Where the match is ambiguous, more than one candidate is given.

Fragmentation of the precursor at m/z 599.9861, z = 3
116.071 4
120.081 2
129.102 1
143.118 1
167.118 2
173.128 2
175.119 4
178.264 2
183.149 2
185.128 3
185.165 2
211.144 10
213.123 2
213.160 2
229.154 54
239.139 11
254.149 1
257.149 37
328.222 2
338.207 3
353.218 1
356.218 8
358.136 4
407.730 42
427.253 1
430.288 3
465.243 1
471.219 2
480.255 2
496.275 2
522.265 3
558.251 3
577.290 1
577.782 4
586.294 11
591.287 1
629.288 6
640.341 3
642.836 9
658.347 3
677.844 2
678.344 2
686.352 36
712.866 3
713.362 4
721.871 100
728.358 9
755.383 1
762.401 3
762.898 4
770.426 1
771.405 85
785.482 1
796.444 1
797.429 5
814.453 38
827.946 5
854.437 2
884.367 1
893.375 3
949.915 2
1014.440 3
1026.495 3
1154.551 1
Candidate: [Acetyl]-TLVASIQNDPSAEVRR
Est. probability: 85%
Formula: C75H128N24O27
Error: -0.9 ppm
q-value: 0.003
Protein: Condensin complex subunit 3 (YCG1, Q06680)
Neutral mass: 1796.936 Da
Labelled peaks:
- a1, 116.071
- y1, 175.119
- LV-CO internal, 185.165
- LV internal, 213.160
- a2, 229.154
- b2-H2O, 239.139
- b2, 257.149
- a3, 328.222
- b3-H2O, 338.207
- b3, 356.218
- QND internal, 358.136
- y7++, 407.730
- b4, 427.253
- y3, 430.288
- y8++, 465.243
- IQND internal, 471.219
- b5-H2O, 496.275
- y9++, 522.265
- y10-H2O++, 577.290
- y10-NH3++, 577.782
- y10++, 586.294
- PSAEVR internal, 640.341
- y11++, 642.836
- y12-NH3++, 677.844
- y12-NH3++ isotope, 678.344
- y12++, 686.352
- y13-H2O++, 712.866
- y13-NH3++, 713.362
- y13++, 721.871
- y14-H2O++, 762.401
- y14-NH3++, 762.898
- y14++, 771.405
- y7-H2O, 796.444
- y7-NH3, 797.429
- y7, 814.453
- y15++, 827.946
- y9-NH3, 1026.495
- y10-NH3, 1154.551

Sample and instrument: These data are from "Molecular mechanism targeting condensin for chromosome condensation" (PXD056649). The sample originates from Saccharomyces cerevisiae. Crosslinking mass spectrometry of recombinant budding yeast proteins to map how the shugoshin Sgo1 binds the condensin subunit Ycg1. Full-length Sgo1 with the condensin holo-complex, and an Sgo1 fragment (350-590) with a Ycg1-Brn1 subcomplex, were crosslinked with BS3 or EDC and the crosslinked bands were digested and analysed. Sample details: material: recombinant Sgo1 (350-590) with Ycg1 (6-932, delta 499-555)-Brn1 (384-529); treatment: BS3 crosslinking; extract: gel band, trypsin digest. Protease used: trypsin. The instrument in this experiment was Orbitrap Fusion Lumos.